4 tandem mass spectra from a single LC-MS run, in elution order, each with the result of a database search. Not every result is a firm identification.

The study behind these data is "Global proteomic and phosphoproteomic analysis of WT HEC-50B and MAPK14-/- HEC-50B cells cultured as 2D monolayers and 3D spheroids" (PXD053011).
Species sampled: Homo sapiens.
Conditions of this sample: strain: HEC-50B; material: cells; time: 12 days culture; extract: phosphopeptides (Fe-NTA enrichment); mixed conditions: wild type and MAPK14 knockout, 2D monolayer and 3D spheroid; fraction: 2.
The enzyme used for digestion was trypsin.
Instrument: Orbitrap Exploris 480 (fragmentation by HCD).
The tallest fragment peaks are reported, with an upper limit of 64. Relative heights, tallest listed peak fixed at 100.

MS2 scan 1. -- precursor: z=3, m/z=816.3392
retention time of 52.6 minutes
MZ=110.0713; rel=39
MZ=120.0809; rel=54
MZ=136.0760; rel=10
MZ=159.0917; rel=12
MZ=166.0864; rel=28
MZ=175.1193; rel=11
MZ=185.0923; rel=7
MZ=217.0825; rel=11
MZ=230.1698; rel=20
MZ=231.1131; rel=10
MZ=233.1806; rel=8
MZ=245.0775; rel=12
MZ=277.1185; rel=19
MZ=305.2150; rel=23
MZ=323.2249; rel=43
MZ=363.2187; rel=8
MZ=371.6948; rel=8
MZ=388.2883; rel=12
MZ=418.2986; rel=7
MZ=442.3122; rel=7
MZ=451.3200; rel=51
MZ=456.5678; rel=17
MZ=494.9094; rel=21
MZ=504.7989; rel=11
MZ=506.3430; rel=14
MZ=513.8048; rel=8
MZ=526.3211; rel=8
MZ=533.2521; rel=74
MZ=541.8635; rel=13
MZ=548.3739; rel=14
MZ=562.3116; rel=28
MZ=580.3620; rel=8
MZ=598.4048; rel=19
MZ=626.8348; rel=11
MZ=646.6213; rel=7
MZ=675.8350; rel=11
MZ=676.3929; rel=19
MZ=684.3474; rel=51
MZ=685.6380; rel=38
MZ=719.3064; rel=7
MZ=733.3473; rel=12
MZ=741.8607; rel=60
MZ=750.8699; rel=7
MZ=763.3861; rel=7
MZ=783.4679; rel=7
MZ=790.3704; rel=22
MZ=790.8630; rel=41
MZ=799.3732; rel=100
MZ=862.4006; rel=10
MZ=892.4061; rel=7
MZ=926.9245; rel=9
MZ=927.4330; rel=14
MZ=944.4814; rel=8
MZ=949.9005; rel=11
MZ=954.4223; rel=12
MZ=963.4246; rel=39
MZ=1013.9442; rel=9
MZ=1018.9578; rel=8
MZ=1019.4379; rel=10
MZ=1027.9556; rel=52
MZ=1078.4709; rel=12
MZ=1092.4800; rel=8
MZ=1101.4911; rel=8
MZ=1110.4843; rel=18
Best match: [TMTpro]-YREVRDEDDDWS[Phospho]SDEF
Estimated probability: 0.80
Competing matches: [TMTpro]-YREVRDEDDDWSS[Phospho]DEF (confidence 0.20)
Protein: DNA-directed RNA polymerase II subunit GRINL1A (POLR2M, P0CAP2) | Species: Homo sapiens
Peak identities under the best match:
MZ=110.0713; rel=39; id=none
MZ=120.0809; rel=54; id=Imm-F
MZ=136.0760; rel=10; id=Imm-Y
MZ=159.0917; rel=12; id=Imm-W
MZ=166.0864; rel=28; id=y1
MZ=175.1193; rel=11; id=none
MZ=185.0923; rel=7; id=none
MZ=217.0825; rel=11; id=int(DE-28)
MZ=230.1698; rel=20; id=none
MZ=231.1131; rel=10; id=none
MZ=233.1806; rel=8; id=none
MZ=245.0775; rel=12; id=int(DE)
MZ=277.1185; rel=19; id=y2-18
MZ=305.2150; rel=23; id=intact tag
MZ=323.2249; rel=43; id=none
MZ=363.2187; rel=8; id=none
MZ=371.6948; rel=8; id=none
MZ=388.2883; rel=12; id=none
MZ=418.2986; rel=7; id=none
MZ=442.3122; rel=7; id=none
MZ=451.3200; rel=51; id=none
MZ=456.5678; rel=17; id=none
MZ=494.9094; rel=21; id=none
MZ=504.7989; rel=11; id=b5^2
MZ=506.3430; rel=14; id=none
MZ=513.8048; rel=8; id=none
MZ=526.3211; rel=8; id=none
MZ=533.2521; rel=74; id=none
MZ=541.8635; rel=13; id=none
MZ=548.3739; rel=14; id=none
MZ=562.3116; rel=28; id=b6^2
MZ=580.3620; rel=8; id=none
MZ=598.4048; rel=19; id=none
MZ=626.8348; rel=11; id=b7^2
MZ=646.6213; rel=7; id=none
MZ=675.8350; rel=11; id=b8-17^2
MZ=676.3929; rel=19; id=none
MZ=684.3474; rel=51; id=b8^2
MZ=685.6380; rel=38; id=none
MZ=719.3064; rel=7; id=none
MZ=733.3473; rel=12; id=b9-17^2
MZ=741.8607; rel=60; id=b9^2
MZ=750.8699; rel=7; id=none
MZ=763.3861; rel=7; id=none
MZ=783.4679; rel=7; id=none
MZ=790.3704; rel=22; id=b10-18^2
MZ=790.8630; rel=41; id=b10-17^2
MZ=799.3732; rel=100; id=b10^2
MZ=862.4006; rel=10; id=none
MZ=892.4061; rel=7; id=b11^2
MZ=926.9245; rel=9; id=b12-98^2
MZ=927.4330; rel=14; id=b12-98^2+i
MZ=944.4814; rel=8; id=none
MZ=949.9005; rel=11; id=none
MZ=954.4223; rel=12; id=none
MZ=963.4246; rel=39; id=none
MZ=1013.9442; rel=9; id=none
MZ=1018.9578; rel=8; id=none
MZ=1019.4379; rel=10; id=b13^2
MZ=1027.9556; rel=52; id=b14-98^2
MZ=1078.4709; rel=12; id=none
MZ=1092.4800; rel=8; id=b15-98^2
MZ=1101.4911; rel=8; id=none
MZ=1110.4843; rel=18; id=none

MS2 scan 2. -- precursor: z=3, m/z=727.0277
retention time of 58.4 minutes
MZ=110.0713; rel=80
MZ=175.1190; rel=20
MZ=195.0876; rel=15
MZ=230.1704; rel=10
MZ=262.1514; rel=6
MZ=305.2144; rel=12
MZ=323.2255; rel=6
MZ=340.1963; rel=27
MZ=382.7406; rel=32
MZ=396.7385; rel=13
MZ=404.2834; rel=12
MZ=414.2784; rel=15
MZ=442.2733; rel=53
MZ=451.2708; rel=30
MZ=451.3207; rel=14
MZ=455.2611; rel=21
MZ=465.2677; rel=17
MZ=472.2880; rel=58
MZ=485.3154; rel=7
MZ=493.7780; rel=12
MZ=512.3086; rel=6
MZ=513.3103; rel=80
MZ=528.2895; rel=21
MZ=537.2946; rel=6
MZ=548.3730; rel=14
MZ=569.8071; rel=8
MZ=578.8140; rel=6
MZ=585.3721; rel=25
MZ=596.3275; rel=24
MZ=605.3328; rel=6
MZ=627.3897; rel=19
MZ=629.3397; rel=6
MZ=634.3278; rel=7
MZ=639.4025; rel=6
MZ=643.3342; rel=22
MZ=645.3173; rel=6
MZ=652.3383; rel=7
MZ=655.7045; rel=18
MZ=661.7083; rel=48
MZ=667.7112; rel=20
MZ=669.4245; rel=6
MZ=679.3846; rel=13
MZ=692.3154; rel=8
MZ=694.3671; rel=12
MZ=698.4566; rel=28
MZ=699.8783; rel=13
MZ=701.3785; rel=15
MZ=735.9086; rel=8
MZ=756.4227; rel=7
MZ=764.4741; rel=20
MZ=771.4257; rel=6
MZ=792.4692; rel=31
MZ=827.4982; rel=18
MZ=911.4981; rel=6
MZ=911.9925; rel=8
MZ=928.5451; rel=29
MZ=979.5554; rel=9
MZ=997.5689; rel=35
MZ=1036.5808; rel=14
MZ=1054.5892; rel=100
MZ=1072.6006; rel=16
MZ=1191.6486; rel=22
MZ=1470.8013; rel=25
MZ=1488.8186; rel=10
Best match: [TMTpro]-HAPS[Phospho]LHGS[Phospho]TELLPLSR
Estimated probability: 0.85
Competing matches: [TMTpro]-HAPS[Phospho]LHGST[Phospho]ELLPLSR (confidence 0.15)
PTMs: a TMTpro tag on the N-terminus, phosphorylation on S4 and phosphorylation on S8 | Calculated monoisotopic mass: 2178.0560 Da | Precursor mass error: +2.4 ppm | Explained intensity: 61% | Bonds covered: 10 of 15 | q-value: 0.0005 | Protein: Rab GTPase-binding effector protein 2 (RABEP2, Q9H5N1) | Species: Homo sapiens | Residues whose order the peaks leave open: P3-L5, H6-S8, P13-L14
Peak identities under the best match:
MZ=110.0713; rel=80; id=Imm-H
MZ=175.1190; rel=20; id=y1
MZ=195.0876; rel=15; id=int(HG)
MZ=230.1704; rel=10; id=none
MZ=262.1514; rel=6; id=y2
MZ=305.2144; rel=12; id=intact tag
MZ=323.2255; rel=6; id=none
MZ=340.1963; rel=27; id=b4-98^2
MZ=382.7406; rel=32; id=none
MZ=396.7385; rel=13; id=b5-98^2
MZ=404.2834; rel=12; id=none
MZ=414.2784; rel=15; id=a1
MZ=442.2733; rel=53; id=b1
MZ=451.2708; rel=30; id=none
MZ=451.3207; rel=14; id=none
MZ=455.2611; rel=21; id=y4-17
MZ=465.2677; rel=17; id=b6-98^2
MZ=472.2880; rel=58; id=y4
MZ=485.3154; rel=7; id=a2
MZ=493.7780; rel=12; id=b7-98^2
MZ=512.3086; rel=6; id=none
MZ=513.3103; rel=80; id=b2
MZ=528.2895; rel=21; id=none
MZ=537.2946; rel=6; id=none
MZ=548.3730; rel=14; id=none
MZ=569.8071; rel=8; id=none
MZ=578.8140; rel=6; id=none
MZ=585.3721; rel=25; id=y5
MZ=596.3275; rel=24; id=y11-98^2
MZ=605.3328; rel=6; id=none
MZ=627.3897; rel=19; id=none
MZ=629.3397; rel=6; id=none
MZ=634.3278; rel=7; id=none
MZ=639.4025; rel=6; id=none
MZ=643.3342; rel=22; id=none
MZ=645.3173; rel=6; id=y11^2
MZ=652.3383; rel=7; id=none
MZ=655.7045; rel=18; id=none
MZ=661.7083; rel=48; id=none
MZ=667.7112; rel=20; id=none
MZ=669.4245; rel=6; id=none
MZ=679.3846; rel=13; id=b4-98
MZ=692.3154; rel=8; id=none
MZ=694.3671; rel=12; id=prec-98^3
MZ=698.4566; rel=28; id=y6
MZ=699.8783; rel=13; id=none
MZ=701.3785; rel=15; id=none
MZ=735.9086; rel=8; id=none
MZ=756.4227; rel=7; id=none
MZ=764.4741; rel=20; id=none
MZ=771.4257; rel=6; id=none
MZ=792.4692; rel=31; id=b5-98
MZ=827.4982; rel=18; id=y7
MZ=911.4981; rel=6; id=none
MZ=911.9925; rel=8; id=none
MZ=928.5451; rel=29; id=y8
MZ=979.5554; rel=9; id=none
MZ=997.5689; rel=35; id=y9-98
MZ=1036.5808; rel=14; id=none
MZ=1054.5892; rel=100; id=y10-98
MZ=1072.6006; rel=16; id=none
MZ=1191.6486; rel=22; id=y11-98
MZ=1470.8013; rel=25; id=none
MZ=1488.8186; rel=10; id=none

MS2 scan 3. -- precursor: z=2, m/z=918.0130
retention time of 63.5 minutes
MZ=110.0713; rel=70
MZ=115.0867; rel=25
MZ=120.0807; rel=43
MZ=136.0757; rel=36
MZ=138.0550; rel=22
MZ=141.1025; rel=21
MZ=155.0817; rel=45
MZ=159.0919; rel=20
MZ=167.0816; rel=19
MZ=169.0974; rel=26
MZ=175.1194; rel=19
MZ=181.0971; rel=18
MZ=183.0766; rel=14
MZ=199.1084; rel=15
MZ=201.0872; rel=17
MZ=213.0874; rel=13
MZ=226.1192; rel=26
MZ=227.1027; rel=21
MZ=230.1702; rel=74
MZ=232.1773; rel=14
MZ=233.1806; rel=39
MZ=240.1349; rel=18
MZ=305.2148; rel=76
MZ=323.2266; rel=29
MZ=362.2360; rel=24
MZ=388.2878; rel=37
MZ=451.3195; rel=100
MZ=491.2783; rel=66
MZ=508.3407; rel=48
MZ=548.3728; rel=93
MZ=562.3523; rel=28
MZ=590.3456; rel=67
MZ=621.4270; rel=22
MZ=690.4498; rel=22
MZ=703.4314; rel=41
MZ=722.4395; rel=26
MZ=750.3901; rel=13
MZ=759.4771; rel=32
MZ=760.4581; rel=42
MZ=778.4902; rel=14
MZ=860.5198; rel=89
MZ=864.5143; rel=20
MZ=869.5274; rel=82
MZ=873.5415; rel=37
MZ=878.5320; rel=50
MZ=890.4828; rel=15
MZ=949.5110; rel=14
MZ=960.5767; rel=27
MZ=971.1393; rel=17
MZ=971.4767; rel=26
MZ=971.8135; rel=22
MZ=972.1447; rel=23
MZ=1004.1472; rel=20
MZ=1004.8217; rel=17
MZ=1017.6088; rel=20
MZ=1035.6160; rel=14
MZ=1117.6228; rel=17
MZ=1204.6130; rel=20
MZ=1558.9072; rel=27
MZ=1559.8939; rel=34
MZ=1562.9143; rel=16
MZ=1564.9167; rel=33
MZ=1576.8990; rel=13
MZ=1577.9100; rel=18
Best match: [TMTpro]-GEVLGLSSS[Phospho]LGK[TMTpro]
Estimated probability: 0.85
Competing matches: [TMTpro]-GEVLGLSS[Phospho]SLGK[TMTpro] (confidence 0.10)
PTMs: a TMTpro tag on the N-terminus, phosphorylation on S9 and a TMTpro tag on K12 | Calculated monoisotopic mass: 1834.0098 Da | Precursor mass error: +0.9 ppm | Explained intensity: 30% | Bonds covered: 10 of 11 | Protein: BLOC-3 complex member HPS4 (HPS4, Q9NQG7) | Species: Homo sapiens | Residues whose order the peaks leave open: S8-S9
Peak identities under the best match:
MZ=110.0713; rel=70; id=none
MZ=115.0867; rel=25; id=none
MZ=120.0807; rel=43; id=none
MZ=136.0757; rel=36; id=none
MZ=138.0550; rel=22; id=none
MZ=141.1025; rel=21; id=none
MZ=155.0817; rel=45; id=none
MZ=159.0919; rel=20; id=none
MZ=167.0816; rel=19; id=none
MZ=169.0974; rel=26; id=none
MZ=175.1194; rel=19; id=none
MZ=181.0971; rel=18; id=none
MZ=183.0766; rel=14; id=none
MZ=199.1084; rel=15; id=none
MZ=201.0872; rel=17; id=none
MZ=213.0874; rel=13; id=none
MZ=226.1192; rel=26; id=none
MZ=227.1027; rel=21; id=none
MZ=230.1702; rel=74; id=none
MZ=232.1773; rel=14; id=none
MZ=233.1806; rel=39; id=none
MZ=240.1349; rel=18; id=none
MZ=305.2148; rel=76; id=intact tag
MZ=323.2266; rel=29; id=none
MZ=362.2360; rel=24; id=b1
MZ=388.2878; rel=37; id=none
MZ=451.3195; rel=100; id=y1
MZ=491.2783; rel=66; id=b2
MZ=508.3407; rel=48; id=y2
MZ=548.3728; rel=93; id=none
MZ=562.3523; rel=28; id=a3
MZ=590.3456; rel=67; id=b3
MZ=621.4270; rel=22; id=y3
MZ=690.4498; rel=22; id=y4-98
MZ=703.4314; rel=41; id=b4
MZ=722.4395; rel=26; id=none
MZ=750.3901; rel=13; id=none
MZ=759.4771; rel=32; id=none
MZ=760.4581; rel=42; id=b5
MZ=778.4902; rel=14; id=none
MZ=860.5198; rel=89; id=none
MZ=864.5143; rel=20; id=y6-98
MZ=869.5274; rel=82; id=none
MZ=873.5415; rel=37; id=b6
MZ=878.5320; rel=50; id=none
MZ=890.4828; rel=15; id=none
MZ=949.5110; rel=14; id=none
MZ=960.5767; rel=27; id=b7
MZ=971.1393; rel=17; id=none
MZ=971.4767; rel=26; id=none
MZ=971.8135; rel=22; id=none
MZ=972.1447; rel=23; id=none
MZ=1004.1472; rel=20; id=none
MZ=1004.8217; rel=17; id=none
MZ=1017.6088; rel=20; id=none
MZ=1035.6160; rel=14; id=none
MZ=1117.6228; rel=17; id=none
MZ=1204.6130; rel=20; id=none
MZ=1558.9072; rel=27; id=none
MZ=1559.8939; rel=34; id=none
MZ=1562.9143; rel=16; id=none
MZ=1564.9167; rel=33; id=none
MZ=1576.8990; rel=13; id=none
MZ=1577.9100; rel=18; id=none

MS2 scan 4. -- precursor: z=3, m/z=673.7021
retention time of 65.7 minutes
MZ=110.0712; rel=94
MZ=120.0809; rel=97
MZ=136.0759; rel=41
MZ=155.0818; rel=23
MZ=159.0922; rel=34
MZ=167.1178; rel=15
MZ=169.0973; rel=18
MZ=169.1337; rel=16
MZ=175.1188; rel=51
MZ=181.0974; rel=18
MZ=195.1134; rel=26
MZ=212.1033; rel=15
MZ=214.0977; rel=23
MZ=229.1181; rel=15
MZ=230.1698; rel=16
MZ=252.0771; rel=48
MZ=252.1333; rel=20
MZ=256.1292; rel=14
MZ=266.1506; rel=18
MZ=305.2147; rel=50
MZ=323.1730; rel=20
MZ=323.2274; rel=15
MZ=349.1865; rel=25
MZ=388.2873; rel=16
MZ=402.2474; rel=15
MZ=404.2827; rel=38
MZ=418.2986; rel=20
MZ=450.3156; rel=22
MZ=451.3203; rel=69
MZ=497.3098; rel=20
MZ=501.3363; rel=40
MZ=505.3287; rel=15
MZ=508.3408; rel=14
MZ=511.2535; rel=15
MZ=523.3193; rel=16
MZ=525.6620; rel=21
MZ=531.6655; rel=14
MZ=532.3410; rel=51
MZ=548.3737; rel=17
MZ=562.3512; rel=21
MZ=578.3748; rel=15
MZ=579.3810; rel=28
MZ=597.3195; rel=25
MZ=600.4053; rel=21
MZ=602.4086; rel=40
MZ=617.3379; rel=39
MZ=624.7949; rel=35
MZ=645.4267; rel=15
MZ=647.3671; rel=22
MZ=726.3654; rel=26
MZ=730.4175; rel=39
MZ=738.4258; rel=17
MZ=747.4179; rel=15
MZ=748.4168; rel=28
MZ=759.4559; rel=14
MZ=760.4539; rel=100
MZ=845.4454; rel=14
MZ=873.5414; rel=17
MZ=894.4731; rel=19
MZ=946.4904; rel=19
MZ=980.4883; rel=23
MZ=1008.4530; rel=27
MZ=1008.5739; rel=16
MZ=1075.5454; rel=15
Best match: [TMTpro]-VQLDLAETDLSQGVAR
Estimated probability: 0.90
Competing matches: none in contention
PTMs: a TMTpro tag on the N-terminus | Calculated monoisotopic mass: 2018.0969 Da | Precursor mass error: -6.1 ppm | Explained intensity: 26% | Bonds covered: 12 of 15 | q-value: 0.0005 | Protein: Extended synaptotagmin-1 (ESYT1, Q9BSJ8) | Species: Homo sapiens | Residues whose order the peaks leave open: S11-Q12, G13-A15
Peak identities:
MZ=110.0712; rel=94; id=none
MZ=120.0809; rel=97; id=none
MZ=136.0759; rel=41; id=none
MZ=155.0818; rel=23; id=none
MZ=159.0922; rel=34; id=none
MZ=167.1178; rel=15; id=none
MZ=169.0973; rel=18; id=none
MZ=169.1337; rel=16; id=none
MZ=175.1188; rel=51; id=y1
MZ=181.0974; rel=18; id=none
MZ=195.1134; rel=26; id=none
MZ=212.1033; rel=15; id=none
MZ=214.0977; rel=23; id=none
MZ=229.1181; rel=15; id=none
MZ=230.1698; rel=16; id=none
MZ=252.0771; rel=48; id=none
MZ=252.1333; rel=20; id=none
MZ=256.1292; rel=14; id=none
MZ=266.1506; rel=18; id=none
MZ=305.2147; rel=50; id=intact tag
MZ=323.1730; rel=20; id=none
MZ=323.2274; rel=15; id=none
MZ=349.1865; rel=25; id=none
MZ=388.2873; rel=16; id=none
MZ=402.2474; rel=15; id=y4
MZ=404.2827; rel=38; id=b1
MZ=418.2986; rel=20; id=none
MZ=450.3156; rel=22; id=none
MZ=451.3203; rel=69; id=none
MZ=497.3098; rel=20; id=none
MZ=501.3363; rel=40; id=none
MZ=505.3287; rel=15; id=none
MZ=508.3408; rel=14; id=none
MZ=511.2535; rel=15; id=none
MZ=523.3193; rel=16; id=none
MZ=525.6620; rel=21; id=none
MZ=531.6655; rel=14; id=none
MZ=532.3410; rel=51; id=b2
MZ=548.3737; rel=17; id=none
MZ=562.3512; rel=21; id=none
MZ=578.3748; rel=15; id=none
MZ=579.3810; rel=28; id=none
MZ=597.3195; rel=25; id=none
MZ=600.4053; rel=21; id=none
MZ=602.4086; rel=40; id=none
MZ=617.3379; rel=39; id=y6
MZ=624.7949; rel=35; id=none
MZ=645.4267; rel=15; id=b3
MZ=647.3671; rel=22; id=none
MZ=726.3654; rel=26; id=none
MZ=730.4175; rel=39; id=y7
MZ=738.4258; rel=17; id=none
MZ=747.4179; rel=15; id=none
MZ=748.4168; rel=28; id=none
MZ=759.4559; rel=14; id=none
MZ=760.4539; rel=100; id=b4
MZ=845.4454; rel=14; id=y8
MZ=873.5414; rel=17; id=b5
MZ=894.4731; rel=19; id=none
MZ=946.4904; rel=19; id=y9
MZ=980.4883; rel=23; id=none
MZ=1008.4530; rel=27; id=none
MZ=1008.5739; rel=16; id=none
MZ=1075.5454; rel=15; id=y10